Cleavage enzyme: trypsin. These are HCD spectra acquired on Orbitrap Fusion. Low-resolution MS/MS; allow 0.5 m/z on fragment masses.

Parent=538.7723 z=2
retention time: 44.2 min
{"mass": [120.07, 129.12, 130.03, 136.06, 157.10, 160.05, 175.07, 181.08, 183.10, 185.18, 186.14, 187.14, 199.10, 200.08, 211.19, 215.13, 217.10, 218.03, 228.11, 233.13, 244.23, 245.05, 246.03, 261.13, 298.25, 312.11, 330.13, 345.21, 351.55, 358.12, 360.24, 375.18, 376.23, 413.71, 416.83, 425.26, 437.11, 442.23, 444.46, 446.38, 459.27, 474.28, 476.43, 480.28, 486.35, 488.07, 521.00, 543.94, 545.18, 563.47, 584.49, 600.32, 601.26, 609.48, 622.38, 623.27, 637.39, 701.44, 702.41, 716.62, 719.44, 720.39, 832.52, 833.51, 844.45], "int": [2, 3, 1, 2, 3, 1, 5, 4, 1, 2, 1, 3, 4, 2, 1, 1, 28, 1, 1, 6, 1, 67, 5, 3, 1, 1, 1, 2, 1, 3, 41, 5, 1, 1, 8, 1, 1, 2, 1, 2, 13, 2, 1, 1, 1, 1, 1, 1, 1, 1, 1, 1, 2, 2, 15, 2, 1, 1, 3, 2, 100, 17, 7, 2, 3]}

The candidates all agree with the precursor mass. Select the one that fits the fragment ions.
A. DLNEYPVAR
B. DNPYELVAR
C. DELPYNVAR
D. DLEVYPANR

C. How many b and y ions match? 4 for A, 3 for B, 11 for C and 4 for D.

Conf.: confident
Interpreted peaks: 719.44 is y6 | 245.05 is b2 | 360.24 is y6(2+) | 217.10 is a2 | 720.39 is y6 M+1 | 622.38 is y5 | 459.27 is y4 | 416.83 is y7(2+) | 832.52 is y7 | 175.07 is y1 | 702.41 is y6-17 | 358.12 is b3 | 157.10 is y1-18 | 623.27 is y5 M+1 | 833.51 is y7 M+1